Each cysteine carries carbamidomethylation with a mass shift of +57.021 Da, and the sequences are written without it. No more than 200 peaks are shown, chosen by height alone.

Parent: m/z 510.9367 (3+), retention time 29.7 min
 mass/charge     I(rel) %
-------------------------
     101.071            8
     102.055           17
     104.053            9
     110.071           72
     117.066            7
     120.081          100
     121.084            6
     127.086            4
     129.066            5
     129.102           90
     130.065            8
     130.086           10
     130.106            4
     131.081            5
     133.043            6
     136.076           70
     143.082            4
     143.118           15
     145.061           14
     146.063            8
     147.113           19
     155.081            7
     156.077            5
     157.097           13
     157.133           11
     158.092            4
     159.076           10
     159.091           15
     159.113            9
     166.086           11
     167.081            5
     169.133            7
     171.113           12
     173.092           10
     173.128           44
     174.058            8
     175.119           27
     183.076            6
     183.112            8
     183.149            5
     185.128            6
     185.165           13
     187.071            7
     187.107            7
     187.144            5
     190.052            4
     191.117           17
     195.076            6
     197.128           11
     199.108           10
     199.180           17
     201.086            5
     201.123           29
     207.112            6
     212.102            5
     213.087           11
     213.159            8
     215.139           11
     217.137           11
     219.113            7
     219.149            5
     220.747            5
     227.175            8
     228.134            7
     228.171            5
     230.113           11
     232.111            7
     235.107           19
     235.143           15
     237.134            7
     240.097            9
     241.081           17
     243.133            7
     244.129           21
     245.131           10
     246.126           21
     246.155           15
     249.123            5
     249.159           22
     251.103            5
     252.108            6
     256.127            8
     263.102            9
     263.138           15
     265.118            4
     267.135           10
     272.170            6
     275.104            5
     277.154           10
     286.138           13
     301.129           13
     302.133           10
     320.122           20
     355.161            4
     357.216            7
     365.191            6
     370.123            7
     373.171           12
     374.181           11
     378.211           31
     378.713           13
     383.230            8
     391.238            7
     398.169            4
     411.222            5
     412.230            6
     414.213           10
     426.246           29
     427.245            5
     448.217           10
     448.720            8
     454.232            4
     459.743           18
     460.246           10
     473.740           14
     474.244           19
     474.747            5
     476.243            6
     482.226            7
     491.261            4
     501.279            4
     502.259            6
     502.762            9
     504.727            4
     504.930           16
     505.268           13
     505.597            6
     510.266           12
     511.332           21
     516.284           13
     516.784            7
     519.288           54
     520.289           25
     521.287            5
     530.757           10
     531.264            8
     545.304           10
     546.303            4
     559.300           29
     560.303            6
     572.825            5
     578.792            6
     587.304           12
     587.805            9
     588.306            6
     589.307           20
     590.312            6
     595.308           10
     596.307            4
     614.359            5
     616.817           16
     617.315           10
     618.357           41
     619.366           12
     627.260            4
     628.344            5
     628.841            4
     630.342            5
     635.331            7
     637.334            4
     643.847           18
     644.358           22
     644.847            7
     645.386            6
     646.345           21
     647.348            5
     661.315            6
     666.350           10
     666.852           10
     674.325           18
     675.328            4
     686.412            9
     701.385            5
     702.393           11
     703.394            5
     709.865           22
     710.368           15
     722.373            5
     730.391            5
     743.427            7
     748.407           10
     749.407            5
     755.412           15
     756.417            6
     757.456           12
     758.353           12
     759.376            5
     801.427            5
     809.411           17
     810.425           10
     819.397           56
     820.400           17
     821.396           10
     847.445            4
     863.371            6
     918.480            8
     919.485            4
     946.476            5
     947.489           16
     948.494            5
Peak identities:
175.12  y1 +R
519.29  y5
618.36  y6 +V
755.41  y7 +H
378.21  y7 2+
918.48  y8 +Y
459.74  y8 2+
516.28  y9 2+ +I
572.83  y10 2+ +I
158.09  y1-NH3
501.28  y5-H2O
502.26  y5-NH3
628.34  y11-H2O 2+
240.10  b2-H2O
241.08  b2-NH3
370.12  b3-NH3
482.23  b4-H2O
595.31  b5-H2O
448.22  b7-H2O 2+
101.07  a1
230.11  a2
504.93  precursor-H2O 3+
244.13  int VGS
414.21  int IYH
102.06  imm. E
110.07  imm. H
136.08  imm. Y
378.71  y7 2+ isotope
448.72  b7-H2O 2+ isotope
460.25  y8 2+ isotope
505.27  precursor-H2O 3+ isotope
505.60  precursor-H2O 3+ 2nd isotope
516.78  y9 2+ isotope
520.29  y5 isotope
596.31  b5-H2O isotope
628.84  y11-H2O 2+ isotope
756.42  y7 isotope
919.49  y8 isotope
Leading candidate: QEEIIYHVGSSLR
Certainty: high
Alternative assignments: none
Cleavages seen: 7 of 12 | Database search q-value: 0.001 | Observed mass: 1529.788 Da | Stretches of unproven order: Q1-E3, G9-L12

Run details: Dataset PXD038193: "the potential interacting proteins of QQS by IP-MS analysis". Biological source: Arabidopsis thaliana. Sample conditions: material: anthers; time: flower stage 12-15; genotype: QQS overexpression (35S:QQS-Flag); extract: anti-FLAG immunoprecipitation. Digestion enzyme: trypsin. Acquisition: HCD on LTQ.